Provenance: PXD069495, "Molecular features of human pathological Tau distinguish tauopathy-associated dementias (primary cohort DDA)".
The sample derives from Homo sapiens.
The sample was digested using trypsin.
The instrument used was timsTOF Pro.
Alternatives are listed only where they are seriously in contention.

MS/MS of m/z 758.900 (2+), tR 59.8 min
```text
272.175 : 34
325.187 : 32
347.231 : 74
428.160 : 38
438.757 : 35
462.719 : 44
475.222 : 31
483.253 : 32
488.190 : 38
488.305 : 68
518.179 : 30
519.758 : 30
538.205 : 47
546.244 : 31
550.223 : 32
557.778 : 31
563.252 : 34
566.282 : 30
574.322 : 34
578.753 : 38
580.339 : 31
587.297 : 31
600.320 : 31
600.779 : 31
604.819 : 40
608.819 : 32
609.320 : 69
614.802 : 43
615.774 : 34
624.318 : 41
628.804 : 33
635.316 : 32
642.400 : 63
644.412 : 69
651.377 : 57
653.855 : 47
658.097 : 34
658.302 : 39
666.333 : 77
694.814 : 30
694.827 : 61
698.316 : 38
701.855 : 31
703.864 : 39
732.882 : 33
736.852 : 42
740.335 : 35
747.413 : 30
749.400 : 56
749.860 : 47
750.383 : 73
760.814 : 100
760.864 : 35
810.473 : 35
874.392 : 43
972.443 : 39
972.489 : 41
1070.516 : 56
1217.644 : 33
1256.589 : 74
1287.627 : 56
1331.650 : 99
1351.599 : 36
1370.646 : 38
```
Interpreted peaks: 488.305 is y4, 651.377 is y5, 972.489 is y7, 1287.627 is y10, 1370.646 is b11, 635.316 is y10-H2O(2+), 750.383 is precursor-NH3(2+)
Ranking:
#1 KTVTDFC[Propionamide]YLLDK [high]
Chemical formula: C69H109N15O21S
Calculated monoisotopic mass: 1515.7643 Da
Share of listed intensity explained: 13%
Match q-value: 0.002
Source protein: Protein SCAI (SCAI, Q8N9R8)
Protein positions: 57-68
Taxon: Homo sapiens
Stretches of unproven order: K1-T2, V3-D5, F6-C7, L9-D11